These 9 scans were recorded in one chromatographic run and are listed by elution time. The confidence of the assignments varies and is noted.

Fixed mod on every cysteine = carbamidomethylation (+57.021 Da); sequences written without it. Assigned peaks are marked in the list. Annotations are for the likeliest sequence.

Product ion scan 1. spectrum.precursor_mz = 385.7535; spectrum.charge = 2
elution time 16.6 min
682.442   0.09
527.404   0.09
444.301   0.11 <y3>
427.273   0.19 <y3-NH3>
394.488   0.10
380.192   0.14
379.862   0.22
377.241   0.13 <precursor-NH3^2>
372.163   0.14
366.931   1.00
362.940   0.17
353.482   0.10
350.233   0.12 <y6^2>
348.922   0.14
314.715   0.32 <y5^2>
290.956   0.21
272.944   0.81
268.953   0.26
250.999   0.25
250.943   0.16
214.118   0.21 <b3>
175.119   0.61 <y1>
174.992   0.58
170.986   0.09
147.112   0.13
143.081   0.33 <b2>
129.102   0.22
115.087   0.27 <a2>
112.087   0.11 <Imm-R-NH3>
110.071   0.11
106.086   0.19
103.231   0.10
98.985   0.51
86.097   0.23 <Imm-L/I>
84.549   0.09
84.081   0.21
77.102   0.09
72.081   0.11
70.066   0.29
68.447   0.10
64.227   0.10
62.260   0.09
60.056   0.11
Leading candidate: AAAIIRR
How sure: 95%

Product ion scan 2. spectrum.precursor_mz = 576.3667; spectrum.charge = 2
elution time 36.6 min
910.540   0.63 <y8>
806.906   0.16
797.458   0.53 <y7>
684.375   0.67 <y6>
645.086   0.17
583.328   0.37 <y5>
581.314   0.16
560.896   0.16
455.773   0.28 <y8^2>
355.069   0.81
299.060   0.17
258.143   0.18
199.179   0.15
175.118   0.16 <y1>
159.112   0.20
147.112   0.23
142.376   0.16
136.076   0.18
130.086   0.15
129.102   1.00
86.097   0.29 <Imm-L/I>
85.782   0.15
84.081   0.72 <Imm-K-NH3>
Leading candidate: KLILTHISAR
How sure: 99%

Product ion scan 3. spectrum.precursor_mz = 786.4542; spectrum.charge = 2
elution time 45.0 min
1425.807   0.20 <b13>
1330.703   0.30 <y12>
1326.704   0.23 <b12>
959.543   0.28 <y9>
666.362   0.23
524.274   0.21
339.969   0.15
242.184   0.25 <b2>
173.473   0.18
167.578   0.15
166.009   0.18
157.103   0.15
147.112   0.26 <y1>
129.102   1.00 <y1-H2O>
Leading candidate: LKDKQDILETAAVK
How sure: 90%

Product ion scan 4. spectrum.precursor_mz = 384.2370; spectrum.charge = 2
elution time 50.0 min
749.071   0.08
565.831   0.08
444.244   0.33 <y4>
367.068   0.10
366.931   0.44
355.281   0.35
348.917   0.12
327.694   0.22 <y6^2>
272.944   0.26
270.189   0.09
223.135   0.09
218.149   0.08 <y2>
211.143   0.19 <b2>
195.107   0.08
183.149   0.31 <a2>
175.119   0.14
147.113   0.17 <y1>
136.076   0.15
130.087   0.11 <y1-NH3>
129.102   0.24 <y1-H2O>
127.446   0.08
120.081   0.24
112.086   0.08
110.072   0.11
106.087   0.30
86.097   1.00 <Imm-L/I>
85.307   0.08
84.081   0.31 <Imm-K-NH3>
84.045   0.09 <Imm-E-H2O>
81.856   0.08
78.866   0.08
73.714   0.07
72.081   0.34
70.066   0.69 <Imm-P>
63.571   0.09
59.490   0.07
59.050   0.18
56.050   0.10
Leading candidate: LPLPEAK
How sure: 99%

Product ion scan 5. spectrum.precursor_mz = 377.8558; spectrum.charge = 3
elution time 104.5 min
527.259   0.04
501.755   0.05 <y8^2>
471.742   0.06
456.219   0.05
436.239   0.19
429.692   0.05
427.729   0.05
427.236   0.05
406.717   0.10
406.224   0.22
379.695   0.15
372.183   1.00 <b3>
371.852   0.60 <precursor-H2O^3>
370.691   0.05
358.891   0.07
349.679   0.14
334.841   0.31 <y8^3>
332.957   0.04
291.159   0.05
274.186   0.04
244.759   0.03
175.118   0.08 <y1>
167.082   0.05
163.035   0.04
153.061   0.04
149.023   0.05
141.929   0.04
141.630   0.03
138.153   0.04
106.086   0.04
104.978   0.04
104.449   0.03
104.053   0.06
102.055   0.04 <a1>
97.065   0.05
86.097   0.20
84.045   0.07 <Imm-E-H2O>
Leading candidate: ENKRNAEDR
How sure: 65%

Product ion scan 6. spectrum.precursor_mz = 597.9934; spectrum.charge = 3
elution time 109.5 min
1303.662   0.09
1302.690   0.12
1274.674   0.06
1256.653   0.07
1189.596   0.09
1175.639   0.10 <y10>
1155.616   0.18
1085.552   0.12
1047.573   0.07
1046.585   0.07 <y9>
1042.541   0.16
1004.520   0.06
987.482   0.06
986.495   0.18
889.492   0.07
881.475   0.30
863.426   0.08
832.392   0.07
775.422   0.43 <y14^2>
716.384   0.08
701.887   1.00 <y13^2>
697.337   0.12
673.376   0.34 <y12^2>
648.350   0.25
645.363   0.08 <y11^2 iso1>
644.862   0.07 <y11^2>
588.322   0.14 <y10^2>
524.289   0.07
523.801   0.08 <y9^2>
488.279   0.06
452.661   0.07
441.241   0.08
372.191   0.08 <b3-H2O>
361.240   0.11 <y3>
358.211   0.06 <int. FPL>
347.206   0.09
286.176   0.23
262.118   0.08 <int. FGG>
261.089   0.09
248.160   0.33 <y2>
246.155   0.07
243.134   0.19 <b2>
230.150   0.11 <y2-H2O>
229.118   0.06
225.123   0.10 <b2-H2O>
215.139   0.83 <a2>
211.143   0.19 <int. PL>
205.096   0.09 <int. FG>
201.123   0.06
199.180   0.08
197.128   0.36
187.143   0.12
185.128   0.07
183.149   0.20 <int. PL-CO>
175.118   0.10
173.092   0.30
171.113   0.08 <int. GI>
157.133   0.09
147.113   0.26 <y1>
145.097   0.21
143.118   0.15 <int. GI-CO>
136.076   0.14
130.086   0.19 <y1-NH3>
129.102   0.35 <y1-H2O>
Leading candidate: ELFGGIEGDRFPLLTK
How sure: 99%

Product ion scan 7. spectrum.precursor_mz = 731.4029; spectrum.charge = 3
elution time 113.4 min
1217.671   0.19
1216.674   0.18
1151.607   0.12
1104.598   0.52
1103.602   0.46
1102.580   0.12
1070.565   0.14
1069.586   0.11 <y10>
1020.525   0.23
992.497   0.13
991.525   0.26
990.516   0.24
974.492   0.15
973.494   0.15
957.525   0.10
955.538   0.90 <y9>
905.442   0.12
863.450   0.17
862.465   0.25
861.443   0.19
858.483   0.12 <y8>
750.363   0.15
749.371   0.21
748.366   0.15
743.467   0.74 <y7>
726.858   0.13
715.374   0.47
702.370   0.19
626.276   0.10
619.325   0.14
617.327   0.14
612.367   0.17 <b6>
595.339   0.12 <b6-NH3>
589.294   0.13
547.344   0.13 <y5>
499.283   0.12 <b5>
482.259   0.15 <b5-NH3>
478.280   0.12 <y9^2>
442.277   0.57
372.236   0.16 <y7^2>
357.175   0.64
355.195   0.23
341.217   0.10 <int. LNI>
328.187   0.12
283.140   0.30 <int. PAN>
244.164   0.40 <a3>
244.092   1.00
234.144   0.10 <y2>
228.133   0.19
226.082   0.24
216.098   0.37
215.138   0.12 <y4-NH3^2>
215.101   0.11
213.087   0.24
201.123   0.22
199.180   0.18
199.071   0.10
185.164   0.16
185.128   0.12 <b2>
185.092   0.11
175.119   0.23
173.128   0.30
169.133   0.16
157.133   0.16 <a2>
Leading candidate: LASLNILDDPANPDPVTVLSK
How sure: 90%

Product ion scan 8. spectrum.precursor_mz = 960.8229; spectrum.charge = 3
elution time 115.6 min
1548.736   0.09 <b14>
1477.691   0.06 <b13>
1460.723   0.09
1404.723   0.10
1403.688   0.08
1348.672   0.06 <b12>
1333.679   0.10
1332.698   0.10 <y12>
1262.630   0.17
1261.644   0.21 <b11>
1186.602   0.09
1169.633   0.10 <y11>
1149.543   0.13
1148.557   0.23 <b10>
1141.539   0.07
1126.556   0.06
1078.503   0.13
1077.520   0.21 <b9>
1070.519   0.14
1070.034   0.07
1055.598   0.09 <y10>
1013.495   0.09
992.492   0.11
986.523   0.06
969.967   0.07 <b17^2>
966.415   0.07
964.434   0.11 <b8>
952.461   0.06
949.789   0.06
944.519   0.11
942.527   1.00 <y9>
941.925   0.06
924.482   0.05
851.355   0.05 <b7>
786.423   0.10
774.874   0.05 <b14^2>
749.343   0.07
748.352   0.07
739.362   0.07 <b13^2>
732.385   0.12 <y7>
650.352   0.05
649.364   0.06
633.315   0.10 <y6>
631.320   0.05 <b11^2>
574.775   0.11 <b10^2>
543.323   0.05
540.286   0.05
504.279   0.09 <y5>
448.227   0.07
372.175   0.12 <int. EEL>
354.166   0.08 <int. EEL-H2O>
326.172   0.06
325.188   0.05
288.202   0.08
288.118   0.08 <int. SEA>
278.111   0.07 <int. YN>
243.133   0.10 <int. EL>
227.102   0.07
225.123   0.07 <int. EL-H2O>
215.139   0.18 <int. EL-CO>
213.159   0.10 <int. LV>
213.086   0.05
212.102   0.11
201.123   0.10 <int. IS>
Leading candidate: YSDAREELIAISEAYNIPLVETQAGK
How sure: 99%

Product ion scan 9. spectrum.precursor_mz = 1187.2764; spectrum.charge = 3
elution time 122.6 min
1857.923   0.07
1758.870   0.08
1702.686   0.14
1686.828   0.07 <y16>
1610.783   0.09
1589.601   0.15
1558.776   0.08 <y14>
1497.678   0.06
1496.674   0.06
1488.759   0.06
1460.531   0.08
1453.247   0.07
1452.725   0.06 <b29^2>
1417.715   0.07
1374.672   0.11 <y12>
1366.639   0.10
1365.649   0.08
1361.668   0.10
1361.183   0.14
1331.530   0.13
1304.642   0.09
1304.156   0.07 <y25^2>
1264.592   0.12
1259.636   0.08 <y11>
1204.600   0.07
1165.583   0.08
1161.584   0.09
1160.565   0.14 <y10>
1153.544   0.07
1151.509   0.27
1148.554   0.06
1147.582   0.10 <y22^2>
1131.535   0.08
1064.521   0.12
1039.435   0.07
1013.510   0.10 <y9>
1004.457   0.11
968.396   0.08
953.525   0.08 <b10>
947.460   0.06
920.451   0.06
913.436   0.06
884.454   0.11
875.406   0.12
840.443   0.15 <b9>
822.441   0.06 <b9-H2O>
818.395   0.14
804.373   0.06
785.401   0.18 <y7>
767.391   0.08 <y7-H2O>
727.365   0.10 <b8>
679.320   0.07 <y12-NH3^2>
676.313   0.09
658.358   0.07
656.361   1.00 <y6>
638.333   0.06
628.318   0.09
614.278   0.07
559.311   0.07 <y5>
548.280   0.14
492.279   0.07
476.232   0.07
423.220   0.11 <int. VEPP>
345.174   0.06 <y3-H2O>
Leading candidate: GGIIDEAALLEALENGHVAGAALDVFEVEPPVESK
How sure: 90%

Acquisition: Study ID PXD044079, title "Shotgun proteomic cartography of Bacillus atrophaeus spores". The biological material was derived from Bacillus atrophaeus ATCC 9372. Experimental condition: strain: ATCC 9372; material: spores; extract: SDS-PAGE single band, trypsin digest. The digesting enzyme was trypsin. The data come from Q Exactive HF.